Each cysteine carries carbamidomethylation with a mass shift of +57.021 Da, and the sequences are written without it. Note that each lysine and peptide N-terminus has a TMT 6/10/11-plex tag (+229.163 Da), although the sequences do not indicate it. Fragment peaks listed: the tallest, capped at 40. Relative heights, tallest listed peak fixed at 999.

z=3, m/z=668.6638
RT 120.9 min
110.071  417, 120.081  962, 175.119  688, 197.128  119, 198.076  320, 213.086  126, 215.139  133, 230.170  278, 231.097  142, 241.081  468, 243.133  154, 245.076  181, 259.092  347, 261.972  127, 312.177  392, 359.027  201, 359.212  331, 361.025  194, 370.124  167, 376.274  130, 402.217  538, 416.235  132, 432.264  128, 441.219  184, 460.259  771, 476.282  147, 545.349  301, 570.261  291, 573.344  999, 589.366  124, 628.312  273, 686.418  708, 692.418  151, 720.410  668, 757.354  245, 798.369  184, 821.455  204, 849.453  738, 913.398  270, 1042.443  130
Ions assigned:
imm. H 110.071
imm. F 120.081
y1 175.119
internal-TI-18 197.128
internal-TI 215.139
cleaved tag 230.170
internal-EQ[Deamidated]-28 231.097
internal-EQ[Deamidated]-18 241.081
internal-EL 243.133
internal-ED 245.076
internal-EQ[Deamidated] 259.092
y2 312.177
b1 359.212
a2 432.264
y3 441.219
b2 460.259
a3 545.349
y4 570.261
b3 573.344
a4 692.418
b4 720.410
y6 798.369
a5 821.455
b5 849.453
y7 913.398
y8 1042.443
Suggested sequence: ETIFELEDQ[Deamidated]VEQ[Deamidated]HR
ID confidence: 0.95
Modifications: deamidation on Q9 and deamidation on Q12
Chemical formula: C84[13C]4H135N20[15N]O32
Monoisotopic mass: 2002.9687 Da
Error: +0.5 ppm
Protein's organism: Homo sapiens
Residues the ladder does not order: Q9-V10

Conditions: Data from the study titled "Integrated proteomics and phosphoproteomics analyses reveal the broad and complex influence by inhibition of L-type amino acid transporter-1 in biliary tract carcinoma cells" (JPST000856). The sample analysed here came from Homo sapiens. Sample conditions: strain: HuCCT1; material: biliary tract cancer cells; extract: whole proteome. The enzyme used for digestion was trypsin. The measurements were made on Q Exactive.